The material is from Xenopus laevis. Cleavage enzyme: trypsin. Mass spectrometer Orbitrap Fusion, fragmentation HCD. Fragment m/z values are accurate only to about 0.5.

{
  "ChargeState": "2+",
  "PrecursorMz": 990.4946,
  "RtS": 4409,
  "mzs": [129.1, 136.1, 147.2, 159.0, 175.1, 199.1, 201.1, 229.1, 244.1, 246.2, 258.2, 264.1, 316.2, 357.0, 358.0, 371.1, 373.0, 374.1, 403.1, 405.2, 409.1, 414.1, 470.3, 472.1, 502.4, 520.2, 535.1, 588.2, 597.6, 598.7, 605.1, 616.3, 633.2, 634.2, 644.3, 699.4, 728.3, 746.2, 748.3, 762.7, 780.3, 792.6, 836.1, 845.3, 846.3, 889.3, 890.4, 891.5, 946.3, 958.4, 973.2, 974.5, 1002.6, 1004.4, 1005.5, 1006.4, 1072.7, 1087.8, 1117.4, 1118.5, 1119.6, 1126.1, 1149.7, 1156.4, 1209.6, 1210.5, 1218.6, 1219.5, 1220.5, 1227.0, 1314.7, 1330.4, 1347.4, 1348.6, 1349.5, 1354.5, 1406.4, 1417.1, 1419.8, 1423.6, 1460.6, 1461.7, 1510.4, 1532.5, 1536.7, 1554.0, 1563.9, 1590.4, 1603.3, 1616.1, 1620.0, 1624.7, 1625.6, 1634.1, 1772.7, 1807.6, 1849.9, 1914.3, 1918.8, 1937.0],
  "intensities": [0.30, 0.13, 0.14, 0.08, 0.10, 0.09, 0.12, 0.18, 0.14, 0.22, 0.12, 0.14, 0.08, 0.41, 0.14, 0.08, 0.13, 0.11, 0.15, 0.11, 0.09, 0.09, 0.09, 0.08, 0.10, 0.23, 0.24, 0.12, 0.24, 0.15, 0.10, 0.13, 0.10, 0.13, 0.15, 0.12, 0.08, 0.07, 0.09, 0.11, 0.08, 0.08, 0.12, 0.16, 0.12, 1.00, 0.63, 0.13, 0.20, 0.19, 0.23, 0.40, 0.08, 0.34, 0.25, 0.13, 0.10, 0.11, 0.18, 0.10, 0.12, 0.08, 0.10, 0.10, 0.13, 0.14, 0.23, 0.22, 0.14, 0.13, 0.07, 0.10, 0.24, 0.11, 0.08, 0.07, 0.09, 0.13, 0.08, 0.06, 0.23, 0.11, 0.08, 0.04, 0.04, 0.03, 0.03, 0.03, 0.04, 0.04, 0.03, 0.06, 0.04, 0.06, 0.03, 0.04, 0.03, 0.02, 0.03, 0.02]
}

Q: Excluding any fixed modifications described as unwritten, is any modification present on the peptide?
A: No modifications to list.

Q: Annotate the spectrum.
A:
m/z 246.2: y2
m/z 535.1: y5
m/z 634.2: y6
m/z 889.3: y9
m/z 1004.4: y10
m/z 1117.4: y11
m/z 1218.6: y12
m/z 1347.4: y13
m/z 1460.6: y14
m/z 229.1: b2
m/z 357.0: b3
m/z 520.2: b4
m/z 633.2: b5
m/z 1532.5: b14
m/z 129.1: y1-H2O
m/z 845.3: b7-H2O
m/z 958.4: b8-H2O
m/z 201.1: a2
m/z 616.3: y6-H2O or b5-NH3
m/z 136.1: Imm-Y
m/z 358.0: b3 isotope
m/z 890.4: y9 isotope
m/z 1005.5: y10 isotope
m/z 1118.5: y11 isotope
m/z 1219.5: y12 isotope
m/z 1348.6: y13 isotope
m/z 1461.7: y14 isotope

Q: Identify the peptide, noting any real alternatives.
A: VEQYLETIDPGTVSSDVK [0.99]